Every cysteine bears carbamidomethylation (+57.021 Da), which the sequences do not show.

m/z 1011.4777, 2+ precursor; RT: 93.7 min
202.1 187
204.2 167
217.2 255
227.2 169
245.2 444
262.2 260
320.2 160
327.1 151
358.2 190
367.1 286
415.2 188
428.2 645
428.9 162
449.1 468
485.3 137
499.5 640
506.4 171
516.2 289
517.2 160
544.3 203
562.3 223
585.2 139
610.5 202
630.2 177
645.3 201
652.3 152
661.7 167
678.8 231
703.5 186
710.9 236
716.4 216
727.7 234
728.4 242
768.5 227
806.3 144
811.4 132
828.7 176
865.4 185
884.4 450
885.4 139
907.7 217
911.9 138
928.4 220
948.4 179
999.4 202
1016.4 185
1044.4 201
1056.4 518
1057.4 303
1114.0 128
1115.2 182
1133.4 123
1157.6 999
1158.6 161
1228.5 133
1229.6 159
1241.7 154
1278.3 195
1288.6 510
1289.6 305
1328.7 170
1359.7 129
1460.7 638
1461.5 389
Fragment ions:
428.2 y4
499.5 y5 +A
728.4 y7 +ND
884.4 y9 +GV
999.4 y10 +D
1056.4 y11 +G
1157.6 y12 +T
1288.6 y13 +M
1359.7 y14 +A
1460.7 y15 +T
320.2 b3 +GFD
449.1 b4 +E
562.3 b5 +I
865.4 b8 +TAM
948.4 b9-H2O
885.4 y9 iso1
1057.4 y11 iso1
1158.6 y12 iso1
1289.6 y13 iso1
1461.5 y15 iso1
Match: GFDEITAMTGDGVNDAPALK
Match confidence: 99%
Theoretical neutral mass: 2020.9412 Da; Mass error: -0.2 ppm; Bond coverage: 12 of 19; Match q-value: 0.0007; Precursor neutral mass: 2020.941 Da; Peptide ends: one end was not made by the enzyme

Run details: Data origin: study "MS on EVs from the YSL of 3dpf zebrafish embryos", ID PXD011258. The analysed material came from Danio rerio. Experimental condition: material: extracellular vesicles. Proteolysis: trypsin. Mass spectrometer LTQ Orbitrap, fragmentation HCD. Fragments were measured at unit resolution, so match them within 0.5 m/z.